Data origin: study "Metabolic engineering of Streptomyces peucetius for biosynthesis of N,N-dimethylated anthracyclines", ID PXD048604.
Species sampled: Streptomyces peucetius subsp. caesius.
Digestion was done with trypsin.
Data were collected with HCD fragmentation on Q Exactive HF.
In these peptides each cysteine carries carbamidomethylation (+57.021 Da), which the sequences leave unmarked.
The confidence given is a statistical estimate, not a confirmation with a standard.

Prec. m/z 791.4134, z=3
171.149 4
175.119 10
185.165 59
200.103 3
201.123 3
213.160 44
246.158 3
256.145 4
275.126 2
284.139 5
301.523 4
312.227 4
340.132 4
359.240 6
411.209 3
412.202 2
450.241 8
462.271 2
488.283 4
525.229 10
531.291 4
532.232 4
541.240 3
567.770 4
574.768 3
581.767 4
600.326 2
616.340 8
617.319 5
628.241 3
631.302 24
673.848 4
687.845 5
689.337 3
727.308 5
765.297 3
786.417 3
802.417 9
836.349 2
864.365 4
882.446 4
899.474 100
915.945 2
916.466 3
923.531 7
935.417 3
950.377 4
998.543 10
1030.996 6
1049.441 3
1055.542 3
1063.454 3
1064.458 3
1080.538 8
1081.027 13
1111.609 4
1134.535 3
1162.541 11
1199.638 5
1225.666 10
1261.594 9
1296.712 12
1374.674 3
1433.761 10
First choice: IVVTEMEHHANLVPWQELAR
Probability: 0.99
Modified residues: none
Backbone bonds with an ion: 14 of 19
Order not fixed by the main ion series: I1-V2, T4-E5, M6-H8, P14-W15
Peaks accounted for: 175.12 -> y1 | 246.16 -> y2 | 359.24 -> y3 | 488.28 -> y4 | 616.34 -> y5 | 899.47 -> y7 | 450.24 -> y7++ | 998.54 -> y8 | 1225.67 -> y10 | 1296.71 -> y11 | 1433.76 -> y12 | 915.95 -> y15++ | 1031.00 -> y17++ | 1080.54 -> y18++ | 213.16 -> b2 | 312.23 -> b3 | 1261.59 -> b11 | 631.30 -> b11++ | 1374.67 -> b12 | 687.85 -> b12++ | 882.45 -> y7-NH3 | 185.17 -> a2 | 201.12 -> internal VT | 256.15 -> internal PW-CO | 275.13 -> internal HH | 284.14 -> internal PW | 541.24 -> internal PWQE